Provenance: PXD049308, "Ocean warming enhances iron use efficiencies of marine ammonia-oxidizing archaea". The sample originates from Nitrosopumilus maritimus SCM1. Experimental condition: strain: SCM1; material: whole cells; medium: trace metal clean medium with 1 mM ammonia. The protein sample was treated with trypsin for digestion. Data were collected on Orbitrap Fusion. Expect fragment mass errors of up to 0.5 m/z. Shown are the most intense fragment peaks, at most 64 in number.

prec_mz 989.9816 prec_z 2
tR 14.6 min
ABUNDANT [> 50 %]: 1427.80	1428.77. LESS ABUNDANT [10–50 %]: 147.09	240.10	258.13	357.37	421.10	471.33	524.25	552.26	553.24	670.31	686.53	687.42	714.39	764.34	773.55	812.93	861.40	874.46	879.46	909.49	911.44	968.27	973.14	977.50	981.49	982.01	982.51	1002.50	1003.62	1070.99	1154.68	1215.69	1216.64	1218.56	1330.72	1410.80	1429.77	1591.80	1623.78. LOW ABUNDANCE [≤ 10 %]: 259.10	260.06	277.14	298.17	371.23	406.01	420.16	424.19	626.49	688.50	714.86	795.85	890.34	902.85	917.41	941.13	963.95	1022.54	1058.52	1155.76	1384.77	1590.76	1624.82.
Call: KEMYPDNVQTSSQNPLK - confident
Modifications: none
Formula: C84H135N23O30S
Error: +1.0 ppm
Bonds covered: 12 of 16
Organism: Nitrosopumilus maritimus
Order not shown by the fragments: K1-E2, N7-V8, S12-Q13, P15-L16
Ion assignments:
| m/z | ion |
|---|---|
| 147.09 | y1+ |
| 357.37 | y3+ |
| 471.33 | y4+ |
| 686.53 | y6+ |
| 773.55 | y7+ |
| 874.46 | y8+ |
| 1002.50 | y9+ |
| 1215.69 | y11+ |
| 1330.72 | y12+ |
| 1427.80 | y13+ |
| 714.39 | y13++ |
| 1590.76 | y14+ |
| 795.85 | y14++ |
| 258.13 | b2+ |
| 552.26 | b4+ |
| 764.34 | b6+ |
| 977.50 | b8+ |
| 240.10 | b2-H2O+ |
| 371.23 | b3-H2O+ |
| 861.40 | b7-NH3+ |
| 524.25 | a4+ |
| 553.24 | b4+ M+1 |
| 1003.62 | y9+ M+1 |
| 1216.64 | y11+ M+1 |
| 1428.77 | y13+ M+1 |